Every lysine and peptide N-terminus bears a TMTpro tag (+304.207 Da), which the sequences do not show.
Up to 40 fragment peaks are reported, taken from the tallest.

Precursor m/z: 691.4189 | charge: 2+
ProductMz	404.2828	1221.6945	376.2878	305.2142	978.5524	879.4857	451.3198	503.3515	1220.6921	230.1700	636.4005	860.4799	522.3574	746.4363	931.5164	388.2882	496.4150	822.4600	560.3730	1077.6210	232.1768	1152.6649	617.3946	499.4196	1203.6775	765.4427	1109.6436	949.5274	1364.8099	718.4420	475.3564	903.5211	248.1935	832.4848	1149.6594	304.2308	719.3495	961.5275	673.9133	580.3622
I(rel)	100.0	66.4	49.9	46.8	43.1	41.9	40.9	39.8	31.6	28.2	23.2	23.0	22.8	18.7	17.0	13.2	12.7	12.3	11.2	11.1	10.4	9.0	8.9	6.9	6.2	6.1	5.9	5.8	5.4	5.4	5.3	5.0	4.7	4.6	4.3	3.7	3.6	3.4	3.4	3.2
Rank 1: VVGGENAK
Certainty: high, 99%
Modified residues: only the fixed ones
Molecular formula: C48[13C]14H106N12[15N]4O18
Mass error: +0.8 ppm
Share of listed intensity explained: 69%
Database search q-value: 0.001
Protein match: Coagulation factor IX (F9, P16294)
Protein's organism: Mus musculus
Ion assignments: {"b1": 404.28, "a1": 376.29, "cleaved tag": 305.21, "y7": 978.55, "y6": 879.49, "y1": 451.32, "b2": 503.35, "y3": 636.40, "b6": 860.48, "y2": 522.36, "b5": 746.44, "b7": 931.52, "y5": 822.46, "b3": 560.37, "b4": 617.39, "y4": 765.44, "a5": 718.44, "a2": 475.36, "a7": 903.52, "a6": 832.48, "y7-NH3": 961.53}

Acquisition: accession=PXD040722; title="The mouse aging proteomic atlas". The origin of the sample is Mus musculus. Experimental condition: strain: C57BL/6J; genotype: wild type; mixed in run: ages 6, 15, 24 and 30 months. Proteolysis: trypsin. Instrument: Orbitrap Fusion Lumos.